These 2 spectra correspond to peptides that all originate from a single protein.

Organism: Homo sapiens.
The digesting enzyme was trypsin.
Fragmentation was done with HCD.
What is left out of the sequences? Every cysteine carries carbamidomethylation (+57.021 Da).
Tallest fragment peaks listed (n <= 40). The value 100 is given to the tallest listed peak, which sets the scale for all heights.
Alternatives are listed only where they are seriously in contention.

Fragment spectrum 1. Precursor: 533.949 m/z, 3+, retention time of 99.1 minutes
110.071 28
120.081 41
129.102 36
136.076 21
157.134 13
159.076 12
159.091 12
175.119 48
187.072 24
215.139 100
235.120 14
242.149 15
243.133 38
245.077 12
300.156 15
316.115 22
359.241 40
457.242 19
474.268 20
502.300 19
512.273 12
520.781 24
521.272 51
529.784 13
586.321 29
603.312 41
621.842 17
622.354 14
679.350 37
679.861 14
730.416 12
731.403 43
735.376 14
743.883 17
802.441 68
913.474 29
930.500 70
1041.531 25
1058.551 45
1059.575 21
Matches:
- LEDALQQAKEDLAR 99%
Identified fragments: a2 at 215.139, y8 at 930.500, y7 at 802.441, y9-17^2 at 521.272, y1 at 175.119, y9 at 1058.551, y6 at 731.403, y5 at 603.312, y3 at 359.241, b2 at 243.133, y12^2 at 679.350, y8-17 at 913.474, y10^2 at 586.321, y9-17 at 1041.531, internal DA at 187.072, y9-18^2 at 520.781, internal EDA at 316.115, y4 at 474.268, y4-17 at 457.242, y11^2 at 621.842, y13^2 at 743.883, internal LQ at 242.149, internal DAL at 300.156, y13-17^2 at 735.376, y9^2 at 529.784, internal DA-28 at 159.076, internal ED at 245.077

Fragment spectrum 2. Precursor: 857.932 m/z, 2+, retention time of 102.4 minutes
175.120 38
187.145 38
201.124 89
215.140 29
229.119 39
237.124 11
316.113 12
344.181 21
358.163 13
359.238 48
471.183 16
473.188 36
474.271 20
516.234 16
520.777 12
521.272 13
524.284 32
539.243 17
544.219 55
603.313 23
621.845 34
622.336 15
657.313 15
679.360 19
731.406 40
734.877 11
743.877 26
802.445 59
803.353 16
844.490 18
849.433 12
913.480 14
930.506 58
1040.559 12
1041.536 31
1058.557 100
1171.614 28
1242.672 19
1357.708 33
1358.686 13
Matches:
- DLEDALQQAKEDLAR 99%
Identified fragments: y9 at 1058.557, a2 at 201.124, y7 at 802.445, y8 at 930.506, b5 at 544.219, y3 at 359.238, y6 at 731.406, b2 at 229.119, y1 at 175.120, b4 at 473.188, y11^2 at 621.845, y12 at 1357.708, y9-17 at 1041.536, y13^2 at 743.877, y5 at 603.313, y4 at 474.271, y11 at 1242.672, y12^2 at 679.360, a5 at 516.234, b6 at 657.313, y8-17 at 913.480, y9-17^2 at 521.272, b3 at 358.163, y9-18 at 1040.559, prec-17^2 at 849.433, y9-18^2 at 520.777, internal EDA at 316.113, y13-18^2 at 734.877

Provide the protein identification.
Keratin, type II cytoskeletal 1 (KRT1, P04264).

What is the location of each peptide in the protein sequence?
DLEDALQQAKEDLAR (446-460), LEDALQQAKEDLAR (447-460).

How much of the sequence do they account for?
15 of its 644 residues (2%).